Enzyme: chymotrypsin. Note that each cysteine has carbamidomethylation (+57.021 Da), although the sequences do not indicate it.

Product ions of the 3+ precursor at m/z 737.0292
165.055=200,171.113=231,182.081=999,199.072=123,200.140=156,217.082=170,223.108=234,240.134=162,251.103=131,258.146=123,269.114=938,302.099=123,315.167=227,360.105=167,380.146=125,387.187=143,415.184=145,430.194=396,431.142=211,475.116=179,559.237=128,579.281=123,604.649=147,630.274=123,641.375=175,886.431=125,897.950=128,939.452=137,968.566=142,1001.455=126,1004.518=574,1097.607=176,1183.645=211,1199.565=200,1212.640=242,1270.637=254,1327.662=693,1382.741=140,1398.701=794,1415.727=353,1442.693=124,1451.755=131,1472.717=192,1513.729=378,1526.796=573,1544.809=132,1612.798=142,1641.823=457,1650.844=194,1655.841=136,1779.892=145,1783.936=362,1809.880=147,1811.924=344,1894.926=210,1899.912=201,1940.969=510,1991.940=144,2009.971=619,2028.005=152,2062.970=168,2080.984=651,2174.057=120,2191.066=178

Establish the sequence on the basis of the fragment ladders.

For precursor m/z 737.0292 and charge 3+: neutral mass 2208.066 Da.

Stepping through the y ions from the C-terminus, beginning from water plus a proton (19.018):
y1 182.081: +163.063 = Y
y2 269.114: +87.033 = S
y 939.452: +670.338 = a gap (residues unknown)
y 1451.755: +512.303 = a gap (residues unknown)
y 1650.844: +199.089 = perhaps A + Q (order unknown)
y 1779.892: +129.048 = E
y 1894.926: +115.034 = D
y 2080.984: +186.058 = perhaps A + D, or E + G (order unknown)
MH+ exceeds the last y ion by 128.09, corresponding to K

The b ladder begins at 1.007 (a proton) and is read from the N-terminus:
b2 200.140: +199.133 = perhaps A + K (order unknown)
b3 315.167: +115.027 = D
b4 430.194: +115.027 = D
b5 559.237: +129.043 = E
b6 630.274: +71.037 = A
b8 886.431: +256.157 = perhaps K + Q (order unknown)
b9 1001.455: +115.024 = D
b11 1270.637: +269.182 = perhaps L/I + R (order unknown)
b12 1327.662: +57.025 = G
b13 1398.701: +71.039 = A
b14 1526.796: +128.095 = K
b15 1641.823: +115.027 = maybe D
b17 1811.924: +170.101 = perhaps A + V, or G + L/I (order unknown)
b18 1940.969: +129.045 = E
b19 2028.005: +87.036 = S
The whole peptide (MH+ - H2O) lies 163.06 above the last b ion, matching Y

From b 200.140, y 2080.984 and the neutral mass: 71.04 = A
From b 630.274, y 1451.755 and the neutral mass: 128.05 = Q
From b 886.431, y 1451.755 and the neutral mass: 128.11 = K

These singly charged ions give only part of the sequence: KADDEAQKD{269.182}GAK{115.027}{170.101}ESY.

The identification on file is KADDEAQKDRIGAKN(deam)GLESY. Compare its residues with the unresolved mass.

- RI: calculated 269.185, observed 269.182
- N(deam): calculated 115.027, observed 115.027
- GL: calculated 170.106, observed 170.101
Total: 2208.066 Da calculated, 2208.066 Da from the precursor.

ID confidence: strong, 90%
Fragment assignments: y1+ (182.081) | y2+ (269.114) | b13+ (1398.701) | b12+ (1327.662) | y19+ (2080.984) | b14+ (1526.796) | b18+ (1940.969) | b15+ (1641.823) | b4+ (430.194) | a17+ (1783.936) | b17+ (1811.924) | b11+ (1270.637) | internal IG (171.113) | b3+ (315.167) | internal ADDE (431.142) | y17+ (1894.926) | y15+ (1650.844) | internal ES (217.082) | y19-H2O+ (2062.970) | internal DDE (360.105) | b2+ (200.140) | b19+ (2028.005) | internal N(deam)GLE (415.184) | y16+ (1779.892) | y18-H2O+ (1991.940) | internal GLES (387.187) | y9+ (939.452) | y13+ (1451.755) | y2-H2O+ (251.103) | b5+ (559.237) | b17-NH3++ (897.950) | b9+ (1001.455) | b8+ (886.431) | y3-H2O+ (380.146) | b10++ (579.281) | internal ES-H2O (199.072) | b6+ (630.274) | internal ADD (302.099)